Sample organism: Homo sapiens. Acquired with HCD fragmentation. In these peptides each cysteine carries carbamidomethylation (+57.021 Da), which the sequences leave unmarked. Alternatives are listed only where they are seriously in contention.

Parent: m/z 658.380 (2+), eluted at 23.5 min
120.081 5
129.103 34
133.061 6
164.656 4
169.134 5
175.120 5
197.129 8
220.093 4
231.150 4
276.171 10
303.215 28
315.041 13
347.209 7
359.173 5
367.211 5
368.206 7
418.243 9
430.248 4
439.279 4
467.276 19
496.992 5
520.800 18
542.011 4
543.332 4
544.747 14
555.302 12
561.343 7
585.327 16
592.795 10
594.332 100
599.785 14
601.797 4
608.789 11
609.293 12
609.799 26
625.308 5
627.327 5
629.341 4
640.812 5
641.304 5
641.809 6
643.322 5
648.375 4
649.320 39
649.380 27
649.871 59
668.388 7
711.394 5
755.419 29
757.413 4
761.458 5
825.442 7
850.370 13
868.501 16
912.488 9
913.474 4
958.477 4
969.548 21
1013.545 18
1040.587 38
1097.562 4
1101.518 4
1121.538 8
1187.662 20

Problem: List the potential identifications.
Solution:
1. KFATLSLHDRK	0.99

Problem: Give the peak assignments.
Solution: {"120.081": "imm F", "129.103": "y1-H2O", "276.171": "b2", "303.215": "y2", "347.209": "b3", "418.243": "y3", "430.248": "b4-H2O", "520.800": "y9²⁺", "543.332": "b5-H2O", "555.302": "y4", "561.343": "b5", "585.327": "b10²⁺", "594.332": "y10²⁺", "648.375": "b6", "649.380": "p-H2O²⁺", "649.871": "p-NH3²⁺", "668.388": "y5", "755.419": "y6", "761.458": "b7", "868.501": "y7", "969.548": "y8", "1013.545": "b9", "1040.587": "y9", "1187.662": "y10"}

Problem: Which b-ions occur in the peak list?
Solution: b2, b3, b5, b6, b7, b9 and b10.

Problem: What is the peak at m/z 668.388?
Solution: Peak m/z 668.388 -> y5: the last 5 residues (LHDRK), charge 1+.

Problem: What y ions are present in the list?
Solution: y2, y3, y4, y5, y6, y7, y8, y9 and y10.